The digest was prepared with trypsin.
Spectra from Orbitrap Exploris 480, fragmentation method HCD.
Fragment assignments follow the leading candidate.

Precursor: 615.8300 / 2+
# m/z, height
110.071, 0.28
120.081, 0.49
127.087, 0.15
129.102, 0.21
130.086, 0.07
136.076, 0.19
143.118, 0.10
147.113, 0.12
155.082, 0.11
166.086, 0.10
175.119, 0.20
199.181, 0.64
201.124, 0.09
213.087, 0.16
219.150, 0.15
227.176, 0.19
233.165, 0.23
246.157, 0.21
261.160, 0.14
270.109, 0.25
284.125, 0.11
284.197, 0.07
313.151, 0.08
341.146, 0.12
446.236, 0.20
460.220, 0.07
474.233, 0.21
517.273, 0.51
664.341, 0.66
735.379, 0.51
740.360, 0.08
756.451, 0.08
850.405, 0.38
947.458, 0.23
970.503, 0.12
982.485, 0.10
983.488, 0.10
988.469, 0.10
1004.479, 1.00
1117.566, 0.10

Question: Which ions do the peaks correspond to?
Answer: 120.081 is Imm-F, 127.087 is int. GP-CO, 155.082 is int. GP, 175.119 is y1, 199.181 is a2, 213.087 is int. PD, 227.176 is b2, 246.157 is y2, 270.109 is int. GPD, 284.125 is int. PDA, 284.197 is b3, 341.146 is int. GPDA, 446.236 is y4, 474.233 is y9 2+, 517.273 is y5, 664.341 is y6, 735.379 is y7, 850.405 is y8, 947.458 is y9, 1004.479 is y10, 1117.566 is y11

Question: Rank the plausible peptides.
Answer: LLGPDAFAAEAR 99%